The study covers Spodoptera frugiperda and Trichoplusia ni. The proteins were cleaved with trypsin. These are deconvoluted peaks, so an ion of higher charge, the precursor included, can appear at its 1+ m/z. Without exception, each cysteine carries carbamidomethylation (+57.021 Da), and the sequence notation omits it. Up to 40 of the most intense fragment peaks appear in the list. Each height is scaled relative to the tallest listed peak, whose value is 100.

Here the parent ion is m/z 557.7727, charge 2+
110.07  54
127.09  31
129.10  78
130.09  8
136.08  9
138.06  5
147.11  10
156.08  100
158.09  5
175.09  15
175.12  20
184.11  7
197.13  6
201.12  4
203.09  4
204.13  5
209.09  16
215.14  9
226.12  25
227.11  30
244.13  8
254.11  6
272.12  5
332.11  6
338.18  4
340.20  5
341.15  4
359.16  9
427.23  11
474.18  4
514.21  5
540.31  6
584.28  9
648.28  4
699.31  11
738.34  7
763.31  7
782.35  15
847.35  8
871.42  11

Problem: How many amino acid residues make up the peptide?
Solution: Residue count: 10.

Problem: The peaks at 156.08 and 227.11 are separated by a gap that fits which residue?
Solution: A difference of 71.03 is observed; it matches alanine (A), residue mass 71.04.

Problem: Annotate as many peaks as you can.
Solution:
110.07  imm H
156.08  y1
197.13  TI-H2O internal
201.12  IS internal
215.14  TI internal
226.12  b2-H2O
227.11  y2
244.13  b2
332.11  DDT internal
340.20  y3
341.15  b3-H2O
359.16  b3
427.23  y4
474.18  b4
540.31  y5
871.42  y8

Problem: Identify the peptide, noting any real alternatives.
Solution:
* DKDDTISLAH, confident